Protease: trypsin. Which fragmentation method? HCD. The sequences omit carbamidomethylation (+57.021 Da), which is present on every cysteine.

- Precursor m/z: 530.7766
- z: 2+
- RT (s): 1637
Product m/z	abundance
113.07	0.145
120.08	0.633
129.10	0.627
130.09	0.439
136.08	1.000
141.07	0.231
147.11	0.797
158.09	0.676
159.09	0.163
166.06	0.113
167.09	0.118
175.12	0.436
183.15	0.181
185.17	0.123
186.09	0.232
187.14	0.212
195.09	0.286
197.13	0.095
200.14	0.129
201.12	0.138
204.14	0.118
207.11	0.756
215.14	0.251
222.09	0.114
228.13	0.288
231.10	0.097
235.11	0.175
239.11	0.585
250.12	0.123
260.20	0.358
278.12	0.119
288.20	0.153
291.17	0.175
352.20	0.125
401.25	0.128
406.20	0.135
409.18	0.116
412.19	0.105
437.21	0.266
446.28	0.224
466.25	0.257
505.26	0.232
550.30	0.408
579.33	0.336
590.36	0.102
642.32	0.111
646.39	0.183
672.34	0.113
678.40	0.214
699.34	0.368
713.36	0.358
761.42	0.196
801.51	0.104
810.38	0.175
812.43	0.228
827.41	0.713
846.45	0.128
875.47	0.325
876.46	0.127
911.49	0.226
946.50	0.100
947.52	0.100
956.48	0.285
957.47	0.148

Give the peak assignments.
ion	m/z
y1 +K	147.11
y2 +L	260.20
y3 +W	446.28
y5 +SL	646.39
y6 +D	761.42
y7 +N	875.47
y8 +A	946.50
b2 +NA	186.09
y1-H2O	129.10
y1-NH3	130.09
a2	158.09
Imm-W	159.09

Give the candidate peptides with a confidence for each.
NANDSLWLK
Confidence: very high, 99%
Competing matches: none found

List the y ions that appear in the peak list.
y1, y2, y3, y5, y6, y7 and y8.

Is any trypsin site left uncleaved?
No missed cleavages.